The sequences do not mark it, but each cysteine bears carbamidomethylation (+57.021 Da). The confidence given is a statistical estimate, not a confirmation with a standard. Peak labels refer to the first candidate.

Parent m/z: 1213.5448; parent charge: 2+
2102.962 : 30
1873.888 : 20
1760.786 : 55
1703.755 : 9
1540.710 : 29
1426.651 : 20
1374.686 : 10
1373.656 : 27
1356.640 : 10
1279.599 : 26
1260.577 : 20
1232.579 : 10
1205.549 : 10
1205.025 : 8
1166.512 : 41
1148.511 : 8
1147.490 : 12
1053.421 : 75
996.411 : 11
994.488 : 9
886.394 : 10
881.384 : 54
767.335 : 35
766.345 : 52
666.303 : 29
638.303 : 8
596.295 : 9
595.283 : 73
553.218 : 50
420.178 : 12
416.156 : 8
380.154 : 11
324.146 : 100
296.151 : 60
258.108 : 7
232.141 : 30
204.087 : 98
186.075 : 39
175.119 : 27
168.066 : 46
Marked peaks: 175.119: y1; 232.141: y2; 595.283: y5; 766.345: y7; 881.384: y8; 996.411: y9; 1053.421: y10; 1166.512: y11; 1279.599: y12; 1426.651: y13; 1540.710: y14; 1703.755: y15; 1760.786: y16; 1873.888: y17; 2102.962: y19; 324.146: b2; 553.218: b4; 666.303: b5; 886.394: b7; 1147.490: b9; 1260.577: b10; 1373.656: b11; 1148.511: y11-H2O; 420.178: b3-H2O; 1356.640: b11-NH3; 296.151: a2; 638.303: a5; 1232.579: a10; 1205.025: precursor-NH3²⁺; 416.156: WND internal
Plausible peptides:
1) HWNDIGYNFLIGN[Deamidated]DGNAYEGR (0.55)
2) HWNDIGYNFLIGNDGN[Deamidated]AYEGR (0.40)
These differ only in where the modification sits.
Protein's organism: Dreissena polymorpha
Precursor neutral mass: 2425.075 Da

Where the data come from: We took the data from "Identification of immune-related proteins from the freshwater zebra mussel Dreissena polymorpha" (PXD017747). The sample under study is from Dreissena polymorpha. The digestion used trypsin. Recorded on Q Exactive HF.